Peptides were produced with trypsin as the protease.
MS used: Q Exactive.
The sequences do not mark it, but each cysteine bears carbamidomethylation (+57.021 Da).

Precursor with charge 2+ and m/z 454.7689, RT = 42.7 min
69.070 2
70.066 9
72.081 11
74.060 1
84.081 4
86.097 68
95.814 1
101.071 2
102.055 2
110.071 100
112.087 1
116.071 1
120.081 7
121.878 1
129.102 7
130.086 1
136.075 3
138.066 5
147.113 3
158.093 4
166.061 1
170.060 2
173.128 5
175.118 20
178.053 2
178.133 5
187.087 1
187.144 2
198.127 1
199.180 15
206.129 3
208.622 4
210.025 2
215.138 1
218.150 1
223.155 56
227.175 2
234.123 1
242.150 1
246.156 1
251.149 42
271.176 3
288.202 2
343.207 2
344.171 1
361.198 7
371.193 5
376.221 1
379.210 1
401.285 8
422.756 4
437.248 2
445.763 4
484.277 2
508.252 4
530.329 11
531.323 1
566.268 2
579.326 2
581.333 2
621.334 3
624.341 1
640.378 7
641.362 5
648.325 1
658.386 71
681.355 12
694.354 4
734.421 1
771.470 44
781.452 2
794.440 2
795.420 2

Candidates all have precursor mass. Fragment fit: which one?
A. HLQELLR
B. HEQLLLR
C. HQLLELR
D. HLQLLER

A.

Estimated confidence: almost certain
What each peak is: [(86.097, "imm. L/I"), (101.071, "imm. Q"), (102.055, "imm. E"), (110.071, "imm. H"), (112.087, "imm. R-NH3"), (158.093, "y1-NH3"), (175.118, "y1"), (199.180, "int. LL-CO"), (223.155, "a2"), (227.175, "int. LL"), (242.150, "int. LQ"), (251.149, "b2"), (271.176, "y2-NH3"), (288.202, "y2"), (361.198, "b3-H2O"), (371.193, "int. LQE"), (379.210, "b3"), (401.285, "y3"), (445.763, "precursor-H2O 2+"), (484.277, "int. LQEL"), (508.252, "b4"), (530.329, "y4"), (621.334, "b5"), (640.378, "y5-H2O"), (641.362, "y5-NH3"), (658.386, "y5"), (734.421, "b6"), (771.470, "y6")]